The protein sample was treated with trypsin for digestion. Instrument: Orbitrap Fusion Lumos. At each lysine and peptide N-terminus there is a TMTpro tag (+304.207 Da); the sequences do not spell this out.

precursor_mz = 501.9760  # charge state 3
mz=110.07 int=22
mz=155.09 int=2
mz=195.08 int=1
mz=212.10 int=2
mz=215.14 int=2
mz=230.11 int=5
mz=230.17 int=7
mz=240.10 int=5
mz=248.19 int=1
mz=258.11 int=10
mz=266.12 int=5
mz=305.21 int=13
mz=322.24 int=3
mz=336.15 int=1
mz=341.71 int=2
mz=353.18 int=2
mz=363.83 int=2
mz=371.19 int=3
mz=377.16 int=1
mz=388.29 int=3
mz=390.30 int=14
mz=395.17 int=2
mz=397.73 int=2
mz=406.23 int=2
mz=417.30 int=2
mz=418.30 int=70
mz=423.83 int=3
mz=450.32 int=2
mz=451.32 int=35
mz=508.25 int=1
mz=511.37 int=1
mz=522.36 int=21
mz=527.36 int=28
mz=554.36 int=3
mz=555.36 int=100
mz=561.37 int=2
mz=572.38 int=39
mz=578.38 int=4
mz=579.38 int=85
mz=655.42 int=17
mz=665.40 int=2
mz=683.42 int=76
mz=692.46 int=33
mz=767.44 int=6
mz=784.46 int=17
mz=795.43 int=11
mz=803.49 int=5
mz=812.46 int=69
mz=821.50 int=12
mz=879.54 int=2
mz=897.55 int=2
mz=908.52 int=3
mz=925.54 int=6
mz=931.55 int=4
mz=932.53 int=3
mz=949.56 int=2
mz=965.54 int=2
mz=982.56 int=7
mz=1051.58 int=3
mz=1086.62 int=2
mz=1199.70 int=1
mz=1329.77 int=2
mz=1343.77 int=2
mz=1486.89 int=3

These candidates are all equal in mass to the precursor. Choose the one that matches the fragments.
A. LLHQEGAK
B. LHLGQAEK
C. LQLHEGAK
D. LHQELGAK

Candidate D.

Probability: 99%
Fragment ions: {"110.07": "imm. H", "230.11": "int(QE-CO)", "240.10": "int(QE-H2O)", "258.11": "int(QE)", "266.12": "int(HQ)", "305.21": "whole tag", "353.18": "int(QEL-H2O)", "371.19": "int(QEL)", "377.16": "int(HQE-H2O)", "390.30": "a1", "395.17": "int(HQE)", "397.73": "b4-H2O++", "418.30": "b1", "451.32": "y1", "508.25": "int(HQEL)", "522.36": "y2", "527.36": "a2", "555.36": "b2", "561.37": "y3-H2O", "579.38": "y3", "655.42": "a3", "665.40": "b3-H2O", "683.42": "b3", "692.46": "y4", "784.46": "a4", "795.43": "b4-NH3", "803.49": "y5-H2O", "812.46": "b4", "821.50": "y5", "897.55": "a5", "908.52": "b5-NH3", "925.54": "b5", "931.55": "y6-H2O", "932.53": "y6-NH3", "949.56": "y6", "965.54": "b6-NH3", "982.56": "b6", "1086.62": "y7"}